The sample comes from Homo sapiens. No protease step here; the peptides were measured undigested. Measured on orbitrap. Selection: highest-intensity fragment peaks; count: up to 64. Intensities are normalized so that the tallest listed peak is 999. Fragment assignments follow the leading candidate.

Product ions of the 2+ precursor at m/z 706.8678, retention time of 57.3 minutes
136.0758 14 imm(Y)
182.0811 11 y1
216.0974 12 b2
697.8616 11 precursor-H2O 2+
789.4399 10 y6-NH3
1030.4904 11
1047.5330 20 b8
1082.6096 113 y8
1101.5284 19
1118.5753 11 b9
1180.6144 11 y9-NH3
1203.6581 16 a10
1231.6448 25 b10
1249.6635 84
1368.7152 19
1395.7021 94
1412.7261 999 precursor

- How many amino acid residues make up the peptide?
  It contains 11 residues.

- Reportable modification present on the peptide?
  No reportable modification.

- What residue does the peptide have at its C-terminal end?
  Tyrosine (Y).

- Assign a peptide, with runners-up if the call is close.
  NTDYLRQRALY
Confidence: 99%

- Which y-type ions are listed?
  y1 and y8.

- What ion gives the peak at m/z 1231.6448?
  The peak at m/z 1231.6448 is the ion b10, which here means the first 10 residues (NTDYLRQRAL), charge 1+.